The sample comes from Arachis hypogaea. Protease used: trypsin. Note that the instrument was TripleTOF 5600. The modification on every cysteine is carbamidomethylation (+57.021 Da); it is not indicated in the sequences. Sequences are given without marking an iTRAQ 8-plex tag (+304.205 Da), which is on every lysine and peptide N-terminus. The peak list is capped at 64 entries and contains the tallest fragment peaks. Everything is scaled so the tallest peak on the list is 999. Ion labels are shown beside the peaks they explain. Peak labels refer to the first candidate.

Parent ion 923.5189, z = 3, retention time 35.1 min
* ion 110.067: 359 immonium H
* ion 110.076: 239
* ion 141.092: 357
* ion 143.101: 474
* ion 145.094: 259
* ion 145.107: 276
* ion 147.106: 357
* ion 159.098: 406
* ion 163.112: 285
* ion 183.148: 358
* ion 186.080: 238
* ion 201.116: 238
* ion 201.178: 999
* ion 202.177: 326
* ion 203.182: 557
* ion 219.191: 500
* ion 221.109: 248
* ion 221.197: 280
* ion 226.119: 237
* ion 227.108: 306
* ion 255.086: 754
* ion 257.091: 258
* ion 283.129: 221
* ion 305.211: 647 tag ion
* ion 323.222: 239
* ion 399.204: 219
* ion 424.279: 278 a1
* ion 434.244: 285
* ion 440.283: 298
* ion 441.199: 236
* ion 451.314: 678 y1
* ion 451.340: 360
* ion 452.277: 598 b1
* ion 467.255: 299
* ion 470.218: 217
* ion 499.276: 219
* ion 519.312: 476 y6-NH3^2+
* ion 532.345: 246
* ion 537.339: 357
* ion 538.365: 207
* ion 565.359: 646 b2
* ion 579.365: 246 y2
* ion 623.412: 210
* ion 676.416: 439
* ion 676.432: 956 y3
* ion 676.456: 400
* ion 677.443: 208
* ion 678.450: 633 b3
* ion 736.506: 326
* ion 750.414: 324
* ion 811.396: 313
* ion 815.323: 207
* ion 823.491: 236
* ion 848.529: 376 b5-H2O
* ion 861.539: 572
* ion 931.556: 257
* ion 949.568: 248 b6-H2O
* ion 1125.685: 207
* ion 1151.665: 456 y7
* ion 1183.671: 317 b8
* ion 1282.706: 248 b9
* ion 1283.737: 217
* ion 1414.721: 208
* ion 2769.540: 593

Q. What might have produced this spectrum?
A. FLLTSTSEVYGDPLQHPQK
Confidence: confident
Also possible: -